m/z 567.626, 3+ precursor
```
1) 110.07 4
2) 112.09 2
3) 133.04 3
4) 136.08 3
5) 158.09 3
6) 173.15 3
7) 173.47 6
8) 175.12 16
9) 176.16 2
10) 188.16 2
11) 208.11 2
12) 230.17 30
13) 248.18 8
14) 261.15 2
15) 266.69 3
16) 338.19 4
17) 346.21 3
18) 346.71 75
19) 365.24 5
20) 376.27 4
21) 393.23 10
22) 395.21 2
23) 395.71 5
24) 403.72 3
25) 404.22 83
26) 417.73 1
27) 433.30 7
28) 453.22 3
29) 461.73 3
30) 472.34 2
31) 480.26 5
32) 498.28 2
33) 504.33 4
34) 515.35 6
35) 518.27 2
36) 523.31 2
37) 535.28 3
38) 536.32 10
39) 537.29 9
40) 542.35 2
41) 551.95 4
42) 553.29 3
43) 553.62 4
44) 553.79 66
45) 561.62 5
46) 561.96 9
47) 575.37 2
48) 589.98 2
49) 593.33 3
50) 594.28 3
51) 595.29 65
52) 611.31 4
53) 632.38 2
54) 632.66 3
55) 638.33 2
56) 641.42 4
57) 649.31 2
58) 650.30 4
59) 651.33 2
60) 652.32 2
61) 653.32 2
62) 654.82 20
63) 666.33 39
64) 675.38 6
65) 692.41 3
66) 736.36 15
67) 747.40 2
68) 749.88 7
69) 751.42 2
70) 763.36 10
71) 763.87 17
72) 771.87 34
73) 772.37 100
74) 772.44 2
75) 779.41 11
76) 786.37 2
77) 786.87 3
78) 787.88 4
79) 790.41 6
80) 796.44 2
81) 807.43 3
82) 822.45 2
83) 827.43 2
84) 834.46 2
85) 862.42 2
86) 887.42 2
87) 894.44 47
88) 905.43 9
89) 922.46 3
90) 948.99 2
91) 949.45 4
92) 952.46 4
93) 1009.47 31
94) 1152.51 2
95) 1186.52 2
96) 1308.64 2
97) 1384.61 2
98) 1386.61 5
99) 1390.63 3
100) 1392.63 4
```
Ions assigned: 175.12 -> y1 +R, 266.69 -> y2²⁺ +K[TMT6plex], 692.41 -> y3 +C[Carbamidomethyl], 346.71 -> y3²⁺, 807.43 -> y4 +D, 404.22 -> y4²⁺, 922.46 -> y5 +D, 461.73 -> y5²⁺, 518.27 -> y6²⁺ +L, 553.79 -> y7²⁺ +A, 611.31 -> y8²⁺ +D, 1308.64 -> y9 +S, 654.82 -> y9²⁺, 393.23 -> b1 +[TMT6plex]-Y, 480.26 -> b2 +S, 595.29 -> b3 +D, 666.33 -> b4 +A, 779.41 -> b5 +L, 894.44 -> b6 +D, 1009.47 -> b7 +D, 158.09 -> y1-NH3, 515.35 -> y2-NH3, 675.38 -> y3-NH3, 338.19 -> y3-NH3²⁺, 790.41 -> y4-NH3, 395.21 -> y4-H2O²⁺, 395.71 -> y4-NH3²⁺, 905.43 -> y5-NH3, 453.22 -> y5-NH3²⁺, 365.24 -> a1, 638.33 -> a4, 751.42 -> a5, 561.62 -> precursor-H2O³⁺, 561.96 -> precursor-NH3³⁺, 112.09 -> imm(R-NH3), 133.04 -> imm(C(cam)), 136.08 -> imm(Y), 230.17 -> intact tag
Suggested sequence: [TMT6plex]-YSDALDDC[Carbamidomethyl]K[TMT6plex]R (confidence 99%)
Modifications: a TMT 6/10/11-plex tag on the N-terminus, carbamidomethylation on C8 and a TMT 6/10/11-plex tag on K9
Monoisotopic mass: 1699.8605 Da
Intensity explained: 63%
Bonds covered: 9 of 9
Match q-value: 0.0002
Organism: Chaetomium thermophilum

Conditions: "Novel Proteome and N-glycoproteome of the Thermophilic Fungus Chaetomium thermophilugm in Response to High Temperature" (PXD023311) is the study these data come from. The sample comes from Thermochaetoides thermophila. Sample details: strain: CGMCC 3.17990; material: mycelium; medium: CCM medium; time: 3 days growth; temperature: 30, 50 and 55 °C mixed in one TMT set; fraction: 10. enzyme=trypsin. Instrument: Q Exactive Plus; fragmentation: HCD.